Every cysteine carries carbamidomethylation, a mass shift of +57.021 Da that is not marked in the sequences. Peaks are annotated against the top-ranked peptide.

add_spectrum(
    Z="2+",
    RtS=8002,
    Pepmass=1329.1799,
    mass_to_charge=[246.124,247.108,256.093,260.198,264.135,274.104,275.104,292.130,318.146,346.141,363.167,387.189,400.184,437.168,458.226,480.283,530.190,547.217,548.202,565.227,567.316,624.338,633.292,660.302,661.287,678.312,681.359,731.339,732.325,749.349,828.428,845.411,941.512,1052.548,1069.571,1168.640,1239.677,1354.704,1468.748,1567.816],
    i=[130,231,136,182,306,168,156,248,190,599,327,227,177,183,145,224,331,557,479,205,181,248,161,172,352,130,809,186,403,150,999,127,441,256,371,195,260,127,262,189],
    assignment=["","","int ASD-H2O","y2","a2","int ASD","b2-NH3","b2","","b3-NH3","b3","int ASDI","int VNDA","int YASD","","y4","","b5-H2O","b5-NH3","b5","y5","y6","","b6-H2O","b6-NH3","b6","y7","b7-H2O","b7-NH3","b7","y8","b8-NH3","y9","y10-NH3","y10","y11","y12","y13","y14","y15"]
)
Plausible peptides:
1. QYASDIALEVVNDAVQIFGGSGYLK | firm
Mods: none
Mass error: +2.6 ppm
Share of listed intensity explained: 89%
Bond coverage: 18 of 24
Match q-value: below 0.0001
Taxon: Fusobacterium nucleatum
Measured neutral mass: 2656.345 Da
Order not shown by the fragments: Q1-Y2, S4-D5, L8-V10, G22-Y23, L24-K25

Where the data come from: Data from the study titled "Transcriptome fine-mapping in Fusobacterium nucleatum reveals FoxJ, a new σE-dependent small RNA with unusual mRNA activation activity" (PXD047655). Origin (species): Fusobacterium nucleatum subsp. nucleatum ATCC 23726. Recorded for this sample: strain: ATCC 23726; material: cells; genome: NZ_CP028109.1. Protease: trypsin. Which instrument and fragmentation? Orbitrap Fusion and HCD.